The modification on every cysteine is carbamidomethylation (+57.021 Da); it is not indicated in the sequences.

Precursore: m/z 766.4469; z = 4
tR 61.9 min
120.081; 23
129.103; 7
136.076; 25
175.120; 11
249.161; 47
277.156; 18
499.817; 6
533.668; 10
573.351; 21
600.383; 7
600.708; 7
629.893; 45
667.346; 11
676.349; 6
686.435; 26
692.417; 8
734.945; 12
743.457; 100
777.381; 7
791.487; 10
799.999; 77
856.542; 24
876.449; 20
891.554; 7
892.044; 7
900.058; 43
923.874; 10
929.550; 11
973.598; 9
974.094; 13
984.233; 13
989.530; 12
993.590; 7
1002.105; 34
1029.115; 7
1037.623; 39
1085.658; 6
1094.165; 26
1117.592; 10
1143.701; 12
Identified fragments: y1 +R (175.120) | y9++ (499.817) | y10++ +F (573.351) | y11++ +L (629.893) | y12++ +L (686.435) | y13++ +N (743.457) | y14++ +L (799.999) | y14+++ (533.668) | y15++ +L (856.542) | y16++ +S (900.058) | y17++ +F (973.598) | y18++ +G (1002.105) | y19++ +A (1037.623) | y20++ +I (1094.165) | y21++ +V (1143.701) | y25+++ (929.550) | b2 +LY (277.156) | b6 (777.381) | b7 +V (876.449) | b8 +I (989.530) | b10 +AG (1117.592) | b12++ +FS (676.349) | y13-NH3++ (734.945) | y14-NH3++ (791.487) | y18-NH3++ (993.590) | y19-NH3++ (1029.115) | y20-NH3++ (1085.658) | b12-H2O++ (667.346) | a2 (249.161) | imm(F) (120.081) | imm(Y) (136.076) | y17++ M+1 (974.094)
Best match: LYEENKVIAGFSLLNLLFKQGRAGLIR 99%
Calculated mass: 3061.7441 Da | Backbone bonds with an ion: 15 of 26 | Protein match: Synaptic vesicle membrane protein VAT-1 homolog-like (VAT1L, Q9HCJ6) | Protein positions: 306-332 | Protein's organism: Homo sapiens | Measured neutral mass: 3061.758 Da | Order not fixed by the main ion series: L1-Y2, E3-K6, K19-I26

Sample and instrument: Taxon: Homo sapiens. Proteolytic enzyme: trypsin. For these spectra the fragmentation method was HCD.